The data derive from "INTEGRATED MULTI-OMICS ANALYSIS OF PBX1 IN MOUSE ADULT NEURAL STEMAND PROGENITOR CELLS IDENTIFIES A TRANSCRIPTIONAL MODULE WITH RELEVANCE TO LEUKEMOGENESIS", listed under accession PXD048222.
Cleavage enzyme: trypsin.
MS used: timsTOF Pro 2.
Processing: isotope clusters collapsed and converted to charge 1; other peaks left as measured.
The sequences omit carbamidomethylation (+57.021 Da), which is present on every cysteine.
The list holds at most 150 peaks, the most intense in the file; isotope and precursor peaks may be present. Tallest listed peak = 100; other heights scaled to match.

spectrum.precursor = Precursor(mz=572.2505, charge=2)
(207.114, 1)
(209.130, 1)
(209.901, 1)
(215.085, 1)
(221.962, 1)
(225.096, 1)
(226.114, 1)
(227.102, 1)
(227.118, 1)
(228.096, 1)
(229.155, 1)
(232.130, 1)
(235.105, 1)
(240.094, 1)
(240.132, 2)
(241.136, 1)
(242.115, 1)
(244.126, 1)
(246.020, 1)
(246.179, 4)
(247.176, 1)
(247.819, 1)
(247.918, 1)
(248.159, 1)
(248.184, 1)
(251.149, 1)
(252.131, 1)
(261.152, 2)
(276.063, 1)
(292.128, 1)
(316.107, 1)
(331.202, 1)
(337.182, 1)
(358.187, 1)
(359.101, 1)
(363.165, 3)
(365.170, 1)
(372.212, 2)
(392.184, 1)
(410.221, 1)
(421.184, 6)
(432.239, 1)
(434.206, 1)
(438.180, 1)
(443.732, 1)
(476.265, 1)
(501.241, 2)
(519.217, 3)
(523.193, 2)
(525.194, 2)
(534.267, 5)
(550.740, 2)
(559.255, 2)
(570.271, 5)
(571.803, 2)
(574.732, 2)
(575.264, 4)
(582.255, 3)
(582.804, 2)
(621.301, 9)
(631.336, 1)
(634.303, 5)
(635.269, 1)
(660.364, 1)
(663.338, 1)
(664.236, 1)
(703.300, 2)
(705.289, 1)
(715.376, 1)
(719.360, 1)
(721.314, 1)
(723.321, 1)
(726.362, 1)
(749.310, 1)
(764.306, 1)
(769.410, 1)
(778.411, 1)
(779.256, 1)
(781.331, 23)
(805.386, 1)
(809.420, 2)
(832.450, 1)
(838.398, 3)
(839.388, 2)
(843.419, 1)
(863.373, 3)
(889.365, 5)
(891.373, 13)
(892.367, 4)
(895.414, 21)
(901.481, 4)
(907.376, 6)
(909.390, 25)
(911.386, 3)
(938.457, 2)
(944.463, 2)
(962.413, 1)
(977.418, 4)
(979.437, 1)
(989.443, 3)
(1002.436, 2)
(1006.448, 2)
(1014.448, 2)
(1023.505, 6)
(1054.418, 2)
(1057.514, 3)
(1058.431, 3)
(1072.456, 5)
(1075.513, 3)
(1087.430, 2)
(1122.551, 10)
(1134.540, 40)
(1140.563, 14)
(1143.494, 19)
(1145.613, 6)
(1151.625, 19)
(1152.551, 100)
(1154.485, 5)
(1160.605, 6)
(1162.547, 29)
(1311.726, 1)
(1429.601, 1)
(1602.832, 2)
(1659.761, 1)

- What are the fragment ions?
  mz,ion
261.152,y(2)
421.184,y(3)
534.267,y(4)
621.301,y(5)
781.331,y(6)
909.390,y(7)
1072.456,y(8)
235.105,b(2)
363.165,b(3)
523.193,b(4)
244.126,y(2)-17
764.306,y(6)-17
891.373,y(7)-18
207.114,a(2)
1143.494,p

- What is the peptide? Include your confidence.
  AYQCSICNK - 99%